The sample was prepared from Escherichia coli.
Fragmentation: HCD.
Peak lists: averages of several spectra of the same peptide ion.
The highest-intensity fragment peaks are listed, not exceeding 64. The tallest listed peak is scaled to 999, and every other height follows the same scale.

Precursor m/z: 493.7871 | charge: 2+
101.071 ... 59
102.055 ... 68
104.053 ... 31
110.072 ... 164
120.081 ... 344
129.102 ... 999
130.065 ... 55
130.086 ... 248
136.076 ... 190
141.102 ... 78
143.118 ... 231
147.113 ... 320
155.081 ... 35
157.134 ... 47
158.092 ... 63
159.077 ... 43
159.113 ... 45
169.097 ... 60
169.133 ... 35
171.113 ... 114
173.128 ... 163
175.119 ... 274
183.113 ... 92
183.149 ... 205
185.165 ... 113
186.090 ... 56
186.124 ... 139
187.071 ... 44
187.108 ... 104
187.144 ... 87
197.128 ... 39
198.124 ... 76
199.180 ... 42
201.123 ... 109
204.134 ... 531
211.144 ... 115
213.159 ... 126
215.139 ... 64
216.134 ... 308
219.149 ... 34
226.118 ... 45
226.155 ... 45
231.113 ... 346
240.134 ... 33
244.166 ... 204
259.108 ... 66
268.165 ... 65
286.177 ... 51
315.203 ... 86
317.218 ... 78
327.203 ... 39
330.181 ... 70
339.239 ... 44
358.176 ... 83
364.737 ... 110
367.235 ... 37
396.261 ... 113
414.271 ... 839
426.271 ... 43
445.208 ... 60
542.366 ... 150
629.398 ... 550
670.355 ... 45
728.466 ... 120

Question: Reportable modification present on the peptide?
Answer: Modified: yes (cyclisation to pyroglutamate on Q1).

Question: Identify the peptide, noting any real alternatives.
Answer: {"Q[Gln->pyro-Glu]FVSKPIGK": "99%"}

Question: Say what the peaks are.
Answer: 147.113 is y1; 204.134 is y2; 317.218 is y3; 414.271 is y4; 542.366 is y5; 629.398 is y6; 315.203 is y6(2+); 728.466 is y7; 364.737 is y7(2+); 259.108 is b2; 358.176 is b3; 445.208 is b4; 670.355 is b6; 129.102 is y1-H2O; 130.086 is y1-NH3; 186.124 is y2-H2O; 187.108 is y2-NH3; 396.261 is y4-H2O; 231.113 is a2; 330.181 is a3; 143.118 is int(IG-CO); 171.113 is int(IG); 183.149 is int(PI-CO); 198.124 is int(SK-H2O); 211.144 is int(PI); 216.134 is int(SK); 226.155 is int(KP); 268.165 is int(PIG); 339.239 is int(KPI); 426.271 is int(SKPI); 120.081 is immonium F